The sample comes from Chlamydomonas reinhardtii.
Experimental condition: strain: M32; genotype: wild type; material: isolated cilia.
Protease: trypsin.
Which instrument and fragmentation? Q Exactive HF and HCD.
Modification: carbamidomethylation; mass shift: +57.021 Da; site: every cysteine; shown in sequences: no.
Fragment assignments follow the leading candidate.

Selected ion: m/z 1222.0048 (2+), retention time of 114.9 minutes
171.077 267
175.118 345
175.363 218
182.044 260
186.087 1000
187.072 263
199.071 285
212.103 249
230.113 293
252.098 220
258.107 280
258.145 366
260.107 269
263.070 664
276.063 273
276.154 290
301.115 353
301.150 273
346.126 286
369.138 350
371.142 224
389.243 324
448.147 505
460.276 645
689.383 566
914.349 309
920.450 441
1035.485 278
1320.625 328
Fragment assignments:
276.154	y(2)+ +EK
389.243	y(3)+ +L
460.276	y(4)+ +A
689.383	y(6)+ +TQ
920.450	y(8)+ +CA
1035.485	y(9)+ +D
1320.625	y(12)+ +DAV
186.087	b(2)+ +NA
301.115	b(3)+ +D
448.147	b(4)+ +M[+15.9949]
258.145	y(2)-H2O+
187.072	internal-AD
212.103	internal-TQ-H2O
230.113	internal-TQ
258.107	internal-ADA
260.107	internal-MQ
263.070	internal-DM[+15.9949]
276.063	internal-DC
301.150	internal-ATQ
346.126	internal-SEE
Likeliest peptide: NADM[+15.9949]SEEMQADAVDCATQALEK (50%); NADMSEEM[+15.9949]QADAVDCATQALEK (40%)
Organism: Chlamydomonas reinhardtii